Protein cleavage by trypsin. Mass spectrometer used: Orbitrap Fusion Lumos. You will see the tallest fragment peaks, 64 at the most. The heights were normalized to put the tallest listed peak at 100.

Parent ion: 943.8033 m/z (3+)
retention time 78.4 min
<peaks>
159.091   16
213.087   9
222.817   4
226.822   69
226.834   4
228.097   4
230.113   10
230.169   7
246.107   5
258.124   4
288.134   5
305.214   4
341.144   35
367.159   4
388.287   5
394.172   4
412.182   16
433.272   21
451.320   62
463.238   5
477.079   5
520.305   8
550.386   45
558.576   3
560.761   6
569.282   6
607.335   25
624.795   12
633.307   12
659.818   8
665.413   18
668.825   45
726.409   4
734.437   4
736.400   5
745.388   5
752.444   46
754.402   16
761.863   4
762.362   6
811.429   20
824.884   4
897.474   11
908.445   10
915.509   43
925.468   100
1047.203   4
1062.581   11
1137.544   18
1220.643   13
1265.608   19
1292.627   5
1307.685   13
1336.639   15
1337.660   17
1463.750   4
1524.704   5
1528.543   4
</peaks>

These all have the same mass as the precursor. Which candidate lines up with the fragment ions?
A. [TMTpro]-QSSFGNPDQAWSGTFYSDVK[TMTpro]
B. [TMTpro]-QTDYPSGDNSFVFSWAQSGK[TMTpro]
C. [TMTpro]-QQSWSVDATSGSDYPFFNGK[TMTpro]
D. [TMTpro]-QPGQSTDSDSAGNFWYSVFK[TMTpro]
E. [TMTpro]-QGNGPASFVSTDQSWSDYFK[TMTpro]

Chosen: A ([TMTpro]-QSSFGNPDQAWSGTFYSDVK[TMTpro]). How many b and y ions does each candidate match? 17 for A, 2 for B, 3 for C, 2 for D and 2 for E.

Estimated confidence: confident, 99%
Ion assignments: 159.091 [immonium W]; 213.087 [internal PD]; 228.097 [internal SGT-H2O]; 246.107 [internal SGT]; 258.124 [internal AW]; 305.214 [cleaved tag]; 341.144 [internal PDQ]; 412.182 [internal PDQA]; 433.272 [b1]; 451.320 [y1]; 520.305 [b2]; 550.386 [y2]; 607.335 [b3]; 665.413 [y3]; 726.409 [a4]; 734.437 [y4-H2O]; 736.400 [b4-H2O]; 752.444 [y4]; 754.402 [b4]; 811.429 [b5]; 897.474 [a6]; 908.445 [b6-NH3]; 915.509 [y5]; 925.468 [b6]; 1062.581 [y6]; 1137.544 [b8]; 1220.643 [y8]; 1265.608 [b9]; 1307.685 [y9]; 1336.639 [b10]